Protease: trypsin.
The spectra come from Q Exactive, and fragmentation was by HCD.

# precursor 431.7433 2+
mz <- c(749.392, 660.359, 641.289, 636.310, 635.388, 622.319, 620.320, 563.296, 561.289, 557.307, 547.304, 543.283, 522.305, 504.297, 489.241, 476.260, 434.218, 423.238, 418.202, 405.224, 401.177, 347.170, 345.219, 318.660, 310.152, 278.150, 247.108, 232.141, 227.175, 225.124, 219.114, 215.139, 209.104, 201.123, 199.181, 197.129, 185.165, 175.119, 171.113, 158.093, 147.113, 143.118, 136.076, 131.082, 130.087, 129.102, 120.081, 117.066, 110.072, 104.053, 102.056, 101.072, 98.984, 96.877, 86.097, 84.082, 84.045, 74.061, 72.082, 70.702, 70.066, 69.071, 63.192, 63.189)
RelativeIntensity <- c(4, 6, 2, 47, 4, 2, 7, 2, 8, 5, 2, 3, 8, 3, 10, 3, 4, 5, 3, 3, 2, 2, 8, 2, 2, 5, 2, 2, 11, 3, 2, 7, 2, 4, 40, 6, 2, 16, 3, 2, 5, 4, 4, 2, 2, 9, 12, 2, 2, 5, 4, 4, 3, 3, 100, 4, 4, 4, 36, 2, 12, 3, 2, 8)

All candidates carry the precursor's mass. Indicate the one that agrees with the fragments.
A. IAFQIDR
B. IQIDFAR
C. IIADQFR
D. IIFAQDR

Option D: IIFAQDR.

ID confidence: probable
Peak labels: 84.045 = immonium Q-NH3, 86.097 = immonium L/I, 101.072 = immonium Q, 120.081 = immonium F, 158.093 = y1-NH3, 175.119 = y1, 199.181 = a2, 219.114 = FA internal, 227.175 = b2, 318.660 = y5^2, 347.170 = FAQ internal, 401.177 = y3-NH3, 418.202 = y3, 489.241 = y4, 636.310 = y5, 749.392 = y6